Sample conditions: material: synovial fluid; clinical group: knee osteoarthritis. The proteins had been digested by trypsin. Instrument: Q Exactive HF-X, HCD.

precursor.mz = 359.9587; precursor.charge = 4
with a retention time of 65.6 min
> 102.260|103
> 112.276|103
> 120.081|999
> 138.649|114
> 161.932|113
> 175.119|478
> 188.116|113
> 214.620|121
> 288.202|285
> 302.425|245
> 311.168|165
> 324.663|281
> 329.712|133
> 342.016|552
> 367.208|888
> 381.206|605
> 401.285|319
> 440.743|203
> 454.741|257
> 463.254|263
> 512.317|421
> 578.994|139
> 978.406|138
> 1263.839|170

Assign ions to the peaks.
175.12 y1 | 288.20 y2 | 401.29 y3 | 214.62 b3²⁺ | 324.66 b5²⁺ | 381.21 b6²⁺ | 454.74 b7²⁺ | 512.32 y4-NH3 | 120.08 F immonium

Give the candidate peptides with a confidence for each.
- RRDGYLFQLLR	99%

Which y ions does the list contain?
y1, y2 and y3.